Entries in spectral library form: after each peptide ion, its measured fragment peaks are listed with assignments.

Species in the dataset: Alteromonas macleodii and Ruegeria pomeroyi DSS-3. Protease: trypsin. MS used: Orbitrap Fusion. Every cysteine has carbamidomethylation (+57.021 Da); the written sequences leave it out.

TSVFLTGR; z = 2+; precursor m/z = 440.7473
158.092; 77 [y1-NH3] | 159.076; 16 [TG internal] | 159.091; 23 | 159.112; 86 [SV-CO internal] | 161.092; 255 [a2] | 169.097; 18 [SV-H2O internal] | 171.076; 142 [b2-H2O] | 173.055; 42
175.119; 194 [y1] | 177.102; 182 | 186.123; 73 | 187.107; 33 [SV internal] | 189.087; 249 [b2] | 191.117; 30 | 198.123; 44 | 199.071; 18
201.123; 24 | 205.097; 53 | 214.117; 19 | 215.114; 50 [y2-NH3] | 215.138; 27 [LT internal] | 219.149; 108 [VF-CO internal] | 225.123; 17 | 226.118; 28
229.132; 18 | 232.140; 59 [y2] | 233.164; 65 [FL-CO internal] | 235.107; 43 | 242.149; 19 | 244.092; 36 | 246.155; 62 | 247.143; 65 [VF internal]
261.159; 61 [FL internal] | 263.102; 16 | 270.144; 222 [b3-H2O] | 288.154; 41 [b3] | 297.173; 14 [y5 2+] | 316.161; 110 [y3-NH3] | 320.123; 47 | 333.187; 238 [y3]
347.203; 29 | 362.209; 20 [FLT internal] | 375.197; 21 | 411.234; 17 | 428.262; 16 [y4-H2O] | 429.247; 29 [y4-NH3] | 446.271; 480 [y4] | 448.249; 84
475.225; 27 | 522.266; 65 | 552.313; 36 | 561.335; 71 | 575.330; 20 [y5-H2O] | 576.314; 36 [y5-NH3] | 593.339; 1000 [y5] | 620.319; 16
635.350; 28 | 658.351; 15 | 661.304; 31 | 665.397; 62 | 676.361; 134 | 692.407; 410 [y6] | 761.428; 18 [y7-H2O] | 779.440; 111 [y7]
Match probability: 0.99